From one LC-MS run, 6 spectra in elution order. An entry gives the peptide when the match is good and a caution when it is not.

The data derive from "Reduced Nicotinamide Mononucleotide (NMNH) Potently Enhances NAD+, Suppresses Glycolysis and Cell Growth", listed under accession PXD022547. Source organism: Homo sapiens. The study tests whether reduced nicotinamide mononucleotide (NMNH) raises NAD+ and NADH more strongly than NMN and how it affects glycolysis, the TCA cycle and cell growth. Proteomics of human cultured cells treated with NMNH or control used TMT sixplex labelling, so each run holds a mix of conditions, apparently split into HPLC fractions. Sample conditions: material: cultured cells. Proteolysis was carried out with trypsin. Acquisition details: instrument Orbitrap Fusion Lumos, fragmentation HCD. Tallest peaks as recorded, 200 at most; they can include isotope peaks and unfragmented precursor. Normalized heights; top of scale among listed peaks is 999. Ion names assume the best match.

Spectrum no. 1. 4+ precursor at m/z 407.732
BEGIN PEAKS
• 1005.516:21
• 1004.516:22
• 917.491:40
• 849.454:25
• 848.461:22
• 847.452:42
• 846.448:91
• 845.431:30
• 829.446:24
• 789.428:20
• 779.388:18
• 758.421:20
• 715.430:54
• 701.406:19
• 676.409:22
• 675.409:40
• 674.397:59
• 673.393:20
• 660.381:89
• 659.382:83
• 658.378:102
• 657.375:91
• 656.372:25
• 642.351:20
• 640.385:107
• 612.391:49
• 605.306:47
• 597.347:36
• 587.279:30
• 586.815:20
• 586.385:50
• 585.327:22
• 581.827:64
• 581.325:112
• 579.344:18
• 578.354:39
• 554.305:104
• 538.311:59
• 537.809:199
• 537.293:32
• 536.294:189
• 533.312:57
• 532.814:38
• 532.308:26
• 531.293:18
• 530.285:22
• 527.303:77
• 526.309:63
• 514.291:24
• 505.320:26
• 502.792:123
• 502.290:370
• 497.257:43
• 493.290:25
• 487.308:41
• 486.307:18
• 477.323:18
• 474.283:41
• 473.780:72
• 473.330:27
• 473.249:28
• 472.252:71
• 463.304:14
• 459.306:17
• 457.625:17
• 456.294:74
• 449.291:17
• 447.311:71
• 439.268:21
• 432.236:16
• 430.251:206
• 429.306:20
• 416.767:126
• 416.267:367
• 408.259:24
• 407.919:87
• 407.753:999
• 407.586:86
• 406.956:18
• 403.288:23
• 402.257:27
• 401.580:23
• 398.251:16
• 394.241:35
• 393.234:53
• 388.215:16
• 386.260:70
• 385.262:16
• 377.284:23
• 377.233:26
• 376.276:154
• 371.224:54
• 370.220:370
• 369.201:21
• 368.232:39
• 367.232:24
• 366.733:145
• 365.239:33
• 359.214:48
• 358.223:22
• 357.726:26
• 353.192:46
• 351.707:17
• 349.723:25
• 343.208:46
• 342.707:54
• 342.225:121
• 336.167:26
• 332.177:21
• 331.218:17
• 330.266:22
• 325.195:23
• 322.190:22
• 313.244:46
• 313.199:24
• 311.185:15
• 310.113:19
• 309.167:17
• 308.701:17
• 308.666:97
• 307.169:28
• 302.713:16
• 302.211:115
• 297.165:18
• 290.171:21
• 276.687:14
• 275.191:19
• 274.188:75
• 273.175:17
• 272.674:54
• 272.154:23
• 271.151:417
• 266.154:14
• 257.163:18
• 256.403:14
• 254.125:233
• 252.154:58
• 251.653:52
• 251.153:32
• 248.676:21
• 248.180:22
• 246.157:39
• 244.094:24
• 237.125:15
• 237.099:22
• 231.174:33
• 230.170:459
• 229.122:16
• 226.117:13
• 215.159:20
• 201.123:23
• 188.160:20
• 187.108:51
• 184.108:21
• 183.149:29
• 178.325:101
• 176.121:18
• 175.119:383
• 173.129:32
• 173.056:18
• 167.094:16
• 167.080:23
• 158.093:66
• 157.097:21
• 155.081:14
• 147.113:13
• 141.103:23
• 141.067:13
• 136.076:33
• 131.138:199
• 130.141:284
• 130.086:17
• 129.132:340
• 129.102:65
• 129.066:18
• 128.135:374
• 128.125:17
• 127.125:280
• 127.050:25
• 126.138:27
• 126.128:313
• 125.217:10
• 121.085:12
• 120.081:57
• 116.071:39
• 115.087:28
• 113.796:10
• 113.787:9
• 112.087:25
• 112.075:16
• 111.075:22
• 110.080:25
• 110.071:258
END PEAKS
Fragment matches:
175.119 y1+ +R
246.157 y2+ +A
302.211 y3++ +K[TMT6plex]
366.733 y4++ +E
416.267 y5++ +V
473.780 y6++ +D
502.290 y7++ +G
537.809 y8++ +A
581.325 y9++ +S
271.151 b2+ +NR
370.220 b3+ +V
554.305 b5+ +PS
158.093 y1-NH3+
586.385 y3-NH3+
715.430 y4-NH3+
357.726 y4-H2O++
358.223 y4-NH3++
493.290 y7-H2O++
254.125 b2-NH3+
353.192 b3-NH3+
536.294 b5-H2O+
342.225 a3+
526.309 a5+
129.066 int AG
173.056 int GD
244.094 int AGD
429.306 int K[TMT6plex]A
487.308 int EK[TMT6plex]
701.406 int DVEK[TMT6plex]
112.087 Imm-R-NH3
230.170 intact tag
126.128 reporter
127.125 reporter
128.125 reporter
128.135 reporter
129.132 reporter
130.141 reporter
131.138 reporter
176.121 y1+ isotope
231.174 intact tag isotope
272.154 b2+ isotope
302.713 y3++ isotope
367.232 y4++ isotope
371.224 b3+ isotope
416.767 y5++ isotope
474.283 y6++ isotope
502.792 y7++ isotope
537.293 b5-H2O+ isotope
538.311 y8++ isotope
581.827 y9++ isotope
Peptide matches:
1. NRVPSAGDVEK[TMT6plex]AR [99%]
Modifications: a TMT 6/10/11-plex tag on K11 | Formula: C65[13C]4H119N22[15N]O22

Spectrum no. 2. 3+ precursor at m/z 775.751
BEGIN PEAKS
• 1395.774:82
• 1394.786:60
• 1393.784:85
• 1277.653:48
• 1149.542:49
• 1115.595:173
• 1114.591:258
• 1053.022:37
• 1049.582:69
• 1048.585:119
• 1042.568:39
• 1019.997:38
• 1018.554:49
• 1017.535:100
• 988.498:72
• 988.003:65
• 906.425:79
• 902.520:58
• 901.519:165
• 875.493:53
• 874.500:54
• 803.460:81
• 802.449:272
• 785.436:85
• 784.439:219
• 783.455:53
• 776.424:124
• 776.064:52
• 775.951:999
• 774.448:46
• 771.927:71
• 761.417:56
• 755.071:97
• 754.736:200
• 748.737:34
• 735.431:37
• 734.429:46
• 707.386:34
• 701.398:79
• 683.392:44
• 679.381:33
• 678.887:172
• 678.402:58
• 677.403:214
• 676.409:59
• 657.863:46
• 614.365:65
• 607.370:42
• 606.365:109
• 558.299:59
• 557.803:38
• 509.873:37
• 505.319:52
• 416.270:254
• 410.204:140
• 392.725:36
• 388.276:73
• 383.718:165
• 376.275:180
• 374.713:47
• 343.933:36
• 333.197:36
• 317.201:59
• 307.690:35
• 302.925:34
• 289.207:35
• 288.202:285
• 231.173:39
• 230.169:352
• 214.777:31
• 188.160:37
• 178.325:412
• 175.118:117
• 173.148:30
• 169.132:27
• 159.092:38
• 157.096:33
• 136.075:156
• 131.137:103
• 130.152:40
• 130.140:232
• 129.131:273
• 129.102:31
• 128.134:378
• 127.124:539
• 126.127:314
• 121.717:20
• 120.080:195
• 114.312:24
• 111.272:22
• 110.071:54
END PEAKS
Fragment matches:
376.275 y1+ +K[TMT6plex]
505.319 y2+ +E
606.365 y3+ +T
677.403 y4+ +A
1017.535 y8+
1114.591 y9+ +P
557.803 y9++
1277.653 y10+ +Y
317.201 b1+ +[TMT6plex]-S
416.270 b2+ +V
614.365 b4+ +PT
701.398 b5+ +S
802.449 b6+ +T
901.519 b7+ +V
1048.585 b8+ +F
683.392 b5-H2O+
784.439 b6-H2O+
388.276 a2+
129.102 int GV-CO
157.096 int GV
410.204 int VFY
120.080 Imm-F
136.075 Imm-Y
230.169 intact tag
126.127 reporter
127.124 reporter
128.134 reporter
129.131 reporter
130.140 reporter
131.137 reporter
231.173 intact tag isotope
607.370 y3+ isotope
678.402 y4+ isotope
785.436 b6-H2O+ isotope
902.520 b7+ isotope
1049.582 b8+ isotope
1115.595 y9+ isotope
Peptide matches:
1. [TMT6plex]-SVPTSTVFYPSD[Dehydrated]GVATEK[TMT6plex] [60%]
2. [TMT6plex]-SVPTSTVFYPS[Dehydrated]DGVATEK[TMT6plex] [30%]

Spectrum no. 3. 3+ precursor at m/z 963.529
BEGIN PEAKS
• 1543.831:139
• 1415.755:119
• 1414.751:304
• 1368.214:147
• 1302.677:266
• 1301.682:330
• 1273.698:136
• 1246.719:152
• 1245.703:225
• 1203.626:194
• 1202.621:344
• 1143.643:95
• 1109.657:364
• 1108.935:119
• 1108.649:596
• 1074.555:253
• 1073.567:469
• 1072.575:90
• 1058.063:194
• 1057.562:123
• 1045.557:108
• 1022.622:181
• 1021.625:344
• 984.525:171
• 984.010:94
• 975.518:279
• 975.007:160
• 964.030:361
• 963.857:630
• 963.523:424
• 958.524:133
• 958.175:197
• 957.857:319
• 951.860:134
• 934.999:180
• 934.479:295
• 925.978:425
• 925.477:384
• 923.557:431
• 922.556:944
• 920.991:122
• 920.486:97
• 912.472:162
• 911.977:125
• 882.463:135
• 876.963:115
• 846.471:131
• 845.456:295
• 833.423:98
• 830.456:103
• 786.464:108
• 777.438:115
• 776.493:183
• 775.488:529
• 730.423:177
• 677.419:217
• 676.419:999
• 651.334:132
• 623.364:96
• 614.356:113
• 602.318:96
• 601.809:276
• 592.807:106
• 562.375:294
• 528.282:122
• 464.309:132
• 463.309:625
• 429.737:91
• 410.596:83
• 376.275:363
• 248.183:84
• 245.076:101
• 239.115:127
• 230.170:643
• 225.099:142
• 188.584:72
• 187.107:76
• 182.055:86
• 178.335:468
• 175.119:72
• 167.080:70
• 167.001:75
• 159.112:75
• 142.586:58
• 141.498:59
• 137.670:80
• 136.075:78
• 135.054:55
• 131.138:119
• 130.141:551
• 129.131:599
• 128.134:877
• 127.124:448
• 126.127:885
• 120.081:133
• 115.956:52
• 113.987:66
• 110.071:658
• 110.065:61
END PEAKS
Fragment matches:
376.275 y1+ +K[TMT6plex]
463.309 y2+ +S
562.375 y3+ +V
676.419 y4+ +N
775.488 y5+ +V
922.556 y6+ +F
1021.625 y7+ +V
1108.649 y8+ +S
1245.703 y9+ +H
623.364 y9++
730.423 b5+
845.456 b6+ +D
958.524 b7+ +L
1073.567 b8+ +D
1202.621 b9+ +E
601.809 b9++
1301.682 b10+ +V
651.334 b10++
1414.751 b11+ +L
934.479 b15++
984.010 b16++ +V
1057.562 b17++ +F
614.356 y9-H2O++
528.282 b8-H2O++
592.807 b9-H2O++
882.463 b14-NH3++
925.477 b15-H2O++
975.007 b16-H2O++
975.518 b16-NH3++
957.857 parent-NH3+++
963.523 parent+++
159.112 int SV-CO
187.107 int SV
225.099 int HS
239.115 int TH
245.076 int DE
110.071 Imm-H
120.081 Imm-F
230.170 intact tag
126.127 reporter
127.124 reporter
128.134 reporter
129.131 reporter
130.141 reporter
131.138 reporter
464.309 y2+ isotope
677.419 y4+ isotope
776.493 y5+ isotope
923.557 y6+ isotope
925.978 b15-H2O++ isotope
963.857 parent+++ isotope
1022.622 y7+ isotope
1058.063 b17++ isotope
1109.657 y8+ isotope
1203.626 b9+ isotope
1302.677 b10+ isotope
1415.755 b11+ isotope
Peptide matches:
1. SGVEK[TMT6plex]DLDEVLQTHSVFVNVSK[TMT6plex] [99%]
Modifications: a TMT 6/10/11-plex tag on K5 and a TMT 6/10/11-plex tag on K22 | Formula: C122[13C]8H212N30[15N]2O41

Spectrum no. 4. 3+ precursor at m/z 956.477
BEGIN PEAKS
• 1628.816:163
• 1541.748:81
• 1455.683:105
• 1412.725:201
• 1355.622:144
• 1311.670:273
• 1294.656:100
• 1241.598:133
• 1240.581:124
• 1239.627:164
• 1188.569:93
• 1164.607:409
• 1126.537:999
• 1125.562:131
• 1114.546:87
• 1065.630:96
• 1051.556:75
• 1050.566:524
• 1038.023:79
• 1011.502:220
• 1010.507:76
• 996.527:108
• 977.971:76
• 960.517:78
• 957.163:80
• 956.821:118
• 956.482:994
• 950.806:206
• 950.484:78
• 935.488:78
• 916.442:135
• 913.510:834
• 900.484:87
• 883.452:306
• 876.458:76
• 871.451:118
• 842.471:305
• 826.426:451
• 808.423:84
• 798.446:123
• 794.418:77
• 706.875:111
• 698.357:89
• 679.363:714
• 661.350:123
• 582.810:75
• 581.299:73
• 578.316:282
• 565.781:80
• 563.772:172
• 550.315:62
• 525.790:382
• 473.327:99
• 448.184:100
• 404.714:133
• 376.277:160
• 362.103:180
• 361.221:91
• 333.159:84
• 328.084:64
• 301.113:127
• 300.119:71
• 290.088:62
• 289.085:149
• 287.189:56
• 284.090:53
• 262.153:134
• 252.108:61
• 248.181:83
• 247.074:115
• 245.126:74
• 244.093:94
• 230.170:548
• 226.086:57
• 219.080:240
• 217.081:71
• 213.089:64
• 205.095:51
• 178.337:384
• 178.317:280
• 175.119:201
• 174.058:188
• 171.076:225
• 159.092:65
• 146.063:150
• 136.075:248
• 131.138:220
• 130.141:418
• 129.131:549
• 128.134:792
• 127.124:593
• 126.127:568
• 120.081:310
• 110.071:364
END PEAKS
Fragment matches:
175.119 y1+ +R
262.153 y2+ +S
361.221 y3+ +V
842.471 y8+
913.510 y9+ +A
1050.566 y10+ +H
525.790 y10++
1164.607 y11+ +N
582.810 y11++
1311.670 y12+ +F
1412.725 y13+ +T
706.875 y13++
1541.748 y14+ +E
1628.816 y15+ +S
871.451 y16++ +I
287.189 b1+ +[TMT6plex]-G
578.316 b4+ +AGY
679.363 b5+ +T
826.426 b6+ +F
883.452 b7+ +G
1011.502 b8+ +Q
1126.537 b9+ +D
1239.627 b10+ +I
1455.683 b12+ +SE
977.971 b16++
245.126 y2-NH3+
1294.656 y12-NH3+
698.357 y13-NH3++
661.350 b5-H2O+
808.423 b6-H2O+
1188.569 b21-H2O++
550.315 a4+
950.484 parent-H2O+++
950.806 parent-NH3+++
956.482 parent+++
205.095 int FG
217.081 int SE
244.093 int QD
252.108 int NH
301.113 int GQD
448.184 int FGQD
110.071 Imm-H
120.081 Imm-F
136.075 Imm-Y
230.170 intact tag
126.127 reporter
127.124 reporter
128.134 reporter
129.131 reporter
130.141 reporter
131.138 reporter
956.821 parent+++ isotope
957.163 parent+++ 2nd isotope
Peptide matches:
1. [TMT6plex]-GAGYTFGQDISETFNHAN[Ammonia-loss]GLTLVSR [70%]
2. other [30%]

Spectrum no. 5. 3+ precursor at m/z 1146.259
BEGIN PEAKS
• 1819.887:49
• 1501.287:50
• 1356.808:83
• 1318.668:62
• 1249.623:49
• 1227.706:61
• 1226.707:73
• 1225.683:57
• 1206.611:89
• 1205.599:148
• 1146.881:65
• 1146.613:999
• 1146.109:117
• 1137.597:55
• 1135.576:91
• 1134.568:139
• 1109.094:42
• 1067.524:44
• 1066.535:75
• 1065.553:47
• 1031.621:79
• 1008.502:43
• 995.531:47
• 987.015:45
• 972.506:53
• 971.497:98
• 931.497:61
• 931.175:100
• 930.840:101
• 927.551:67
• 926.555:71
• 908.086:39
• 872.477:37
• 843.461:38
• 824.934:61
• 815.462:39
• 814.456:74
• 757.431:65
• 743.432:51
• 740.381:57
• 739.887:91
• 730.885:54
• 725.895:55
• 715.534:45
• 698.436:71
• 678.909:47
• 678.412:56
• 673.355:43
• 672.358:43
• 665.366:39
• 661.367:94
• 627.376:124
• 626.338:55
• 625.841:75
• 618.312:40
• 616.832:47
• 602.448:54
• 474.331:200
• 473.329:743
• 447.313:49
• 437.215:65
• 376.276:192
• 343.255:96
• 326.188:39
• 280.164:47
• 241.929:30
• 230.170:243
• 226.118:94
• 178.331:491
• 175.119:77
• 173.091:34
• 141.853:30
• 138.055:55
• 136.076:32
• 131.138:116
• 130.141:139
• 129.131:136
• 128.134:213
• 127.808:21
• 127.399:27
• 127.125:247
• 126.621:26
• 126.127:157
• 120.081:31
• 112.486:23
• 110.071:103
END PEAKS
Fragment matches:
175.119 y1+ +R
661.367 y5+
971.497 y7+ +FY
1134.568 y8+ +Y
1205.599 y9+ +A
1318.668 y10+ +L
437.215 b4+
625.841 b9++
739.887 b11++ +PM
824.934 b13++ +IG
931.497 b15++ +VN
995.531 b16++ +Q
616.832 b9-H2O++
665.366 b10-H2O++
730.885 b11-H2O++
987.015 b16-NH3++
110.071 Imm-H
120.081 Imm-F
136.076 Imm-Y
230.170 intact tag
126.127 reporter
127.125 reporter
128.134 reporter
129.131 reporter
130.141 reporter
131.138 reporter
626.338 b9++ isotope
972.506 y7+ isotope
1135.576 y8+ isotope
1206.611 y9+ isotope
Peptide matches:
1. EGIHAQQK[TMT6plex]EPMIGVNQELAYFYPELFR [90%]
Modifications: a TMT 6/10/11-plex tag on K8 | Formula: C155[13C]4H239N38[15N]O44S

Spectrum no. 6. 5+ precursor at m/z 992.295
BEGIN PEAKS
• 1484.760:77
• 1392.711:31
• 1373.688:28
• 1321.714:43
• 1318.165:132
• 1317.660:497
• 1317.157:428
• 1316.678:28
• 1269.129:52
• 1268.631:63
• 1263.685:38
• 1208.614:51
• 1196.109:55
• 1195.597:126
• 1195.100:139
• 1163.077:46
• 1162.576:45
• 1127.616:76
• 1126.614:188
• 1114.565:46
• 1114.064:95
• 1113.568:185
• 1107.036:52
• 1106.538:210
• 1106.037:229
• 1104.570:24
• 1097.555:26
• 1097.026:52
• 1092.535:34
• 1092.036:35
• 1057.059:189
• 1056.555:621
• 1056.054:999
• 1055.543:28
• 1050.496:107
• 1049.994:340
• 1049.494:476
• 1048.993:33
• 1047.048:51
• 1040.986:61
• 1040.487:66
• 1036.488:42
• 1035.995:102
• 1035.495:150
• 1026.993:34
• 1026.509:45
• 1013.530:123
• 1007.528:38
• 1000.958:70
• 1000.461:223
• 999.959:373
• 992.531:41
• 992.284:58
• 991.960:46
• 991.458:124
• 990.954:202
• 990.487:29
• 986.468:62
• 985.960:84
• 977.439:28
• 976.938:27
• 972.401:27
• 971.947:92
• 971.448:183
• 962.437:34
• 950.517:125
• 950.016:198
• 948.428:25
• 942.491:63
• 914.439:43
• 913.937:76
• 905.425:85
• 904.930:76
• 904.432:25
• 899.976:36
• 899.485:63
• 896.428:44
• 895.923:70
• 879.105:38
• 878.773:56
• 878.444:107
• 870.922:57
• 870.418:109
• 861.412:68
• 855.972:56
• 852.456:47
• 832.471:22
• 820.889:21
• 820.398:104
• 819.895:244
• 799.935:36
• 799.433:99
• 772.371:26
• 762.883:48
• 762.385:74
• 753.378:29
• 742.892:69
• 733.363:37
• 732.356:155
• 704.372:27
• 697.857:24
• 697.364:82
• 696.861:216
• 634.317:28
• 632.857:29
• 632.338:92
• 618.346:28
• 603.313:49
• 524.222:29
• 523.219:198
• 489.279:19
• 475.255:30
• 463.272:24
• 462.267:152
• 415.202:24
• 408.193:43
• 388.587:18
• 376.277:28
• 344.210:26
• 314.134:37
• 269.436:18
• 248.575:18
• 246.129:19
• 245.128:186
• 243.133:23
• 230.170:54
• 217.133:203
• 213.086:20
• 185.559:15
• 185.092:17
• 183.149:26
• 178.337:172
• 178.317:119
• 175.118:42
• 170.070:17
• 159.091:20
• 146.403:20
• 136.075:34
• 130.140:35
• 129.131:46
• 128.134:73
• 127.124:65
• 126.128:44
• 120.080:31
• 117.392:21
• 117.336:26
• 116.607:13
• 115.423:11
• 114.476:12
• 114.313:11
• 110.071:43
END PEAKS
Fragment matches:
175.118 y1+ +R
462.267 y4+ +SSI
634.317 y6+ +GD
1321.714 y10+
742.892 y11++ +Y
799.433 y12++ +I
855.972 y13++ +I
899.485 y14++ +S
950.016 y15++ +T
1007.528 y16++ +D
1056.054 y17++ +P
704.372 y17+++
1113.568 y18++ +D
1195.100 y19++ +Y
1268.631 y20++ +F
1317.157 y21++ +P
878.444 y21+++
344.210 b1+ +[TMT6plex]-N
475.255 b2+ +M
603.313 b3+ +Q
732.356 b4+ +E
942.491 b6+ +PI
1013.530 b7+ +A
1126.614 b8+ +L
632.338 b9++ +H
1392.711 b10+ +E
696.861 b10++
762.385 b11++ +M
819.895 b12++ +D
870.418 b13++ +T
913.937 b14++ +S
971.448 b15++ +N[Deamidated]
999.959 b16++ +G
1049.494 b17++ +V
1106.037 b18++ +L
1162.576 b19++ +L
1047.048 y17-H2O++
1104.570 y18-H2O++
753.378 b11-H2O++
861.412 b13-H2O++
904.930 b14-H2O++
962.437 b15-H2O++
1040.487 b17-H2O++
1097.026 b18-H2O++
185.092 int DP-CO
213.086 int DP
217.133 int PF-CO
245.128 int PF
314.134 int PDT
408.193 int PFY
523.219 int PFYD
110.071 Imm-H
120.080 Imm-F
136.075 Imm-Y
230.170 intact tag
126.128 reporter
127.124 reporter
128.134 reporter
129.131 reporter
130.140 reporter
246.129 int PF isotope
463.272 y4+ isotope
524.222 int PFYD isotope
697.364 b10++ isotope
733.363 b4+ isotope
762.883 b11++ isotope
799.935 y12++ isotope
820.398 b12++ isotope
870.922 b13++ isotope
878.773 y21+++ isotope
879.105 y21+++ 2nd isotope
905.425 b14-H2O++ isotope
914.439 b14++ isotope
950.517 y15++ isotope
971.947 b15++ isotope
1000.461 b16++ isotope
1000.958 b16++ 2nd isotope
1040.986 b17-H2O++ isotope
1049.994 b17++ isotope
1050.496 b17++ 2nd isotope
1056.555 y17++ isotope
1057.059 y17++ 2nd isotope
1106.538 b18++ isotope
1107.036 b18++ 2nd isotope
1114.064 y18++ isotope
1114.565 y18++ 2nd isotope
1127.616 b8+ isotope
1163.077 b19++ isotope
1195.597 y19++ isotope
1269.129 y20++ isotope
1317.660 y21++ isotope
1318.165 y21++ 2nd isotope
Peptide matches:
1. [TMT6plex]-NMQEPIALHEMDTSN[Deamidated]GVLLPFYDPDTSIIYLC[Carbamidomethyl]GK[TMT6plex]GDSSIR picked at isotope +1 [90%]
Modifications: a TMT 6/10/11-plex tag on the N-terminus, deamidation on N15, carbamidomethylation on C32 and a TMT 6/10/11-plex tag on K34 | Formula: C212[13C]8H345N51[15N]2O70S3